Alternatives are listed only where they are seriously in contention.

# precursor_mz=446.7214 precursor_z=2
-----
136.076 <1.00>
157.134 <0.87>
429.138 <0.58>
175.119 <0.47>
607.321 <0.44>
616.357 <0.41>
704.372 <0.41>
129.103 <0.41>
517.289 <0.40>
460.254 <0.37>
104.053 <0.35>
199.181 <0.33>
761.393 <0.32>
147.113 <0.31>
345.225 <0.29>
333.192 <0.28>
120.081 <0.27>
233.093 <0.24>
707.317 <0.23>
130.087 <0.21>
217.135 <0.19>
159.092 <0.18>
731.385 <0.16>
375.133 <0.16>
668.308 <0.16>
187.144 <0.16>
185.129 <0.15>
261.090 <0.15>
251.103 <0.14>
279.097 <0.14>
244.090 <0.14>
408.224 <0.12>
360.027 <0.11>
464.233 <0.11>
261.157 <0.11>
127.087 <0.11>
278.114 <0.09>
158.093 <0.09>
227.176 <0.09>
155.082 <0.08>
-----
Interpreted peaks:
y1 175.119
y3 345.225
y4 460.254
y5 607.321
y6 704.372
y7 761.393
y1-NH3 158.093
imm(M) 104.053
imm(F) 120.081
Candidates:
- MGPFDVAR (high, 99%)
PTMs: none; Elemental formula: C39H61N11O11S; Matched intensity: 28%; Bond coverage: 6 of 7; Organism: Homo sapiens; Measured neutral mass: 891.428 Da

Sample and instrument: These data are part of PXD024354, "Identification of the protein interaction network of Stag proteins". Sample: Homo sapiens. Sample details: strain: HCT116 RAD21-mAID-mClover OsTIR1; material: chromatin-bound protein immunoprecipitate. Protein cleavage by trypsin. The instrument was Q Exactive. The software merged each recognised isotope cluster into one peak at charge 1.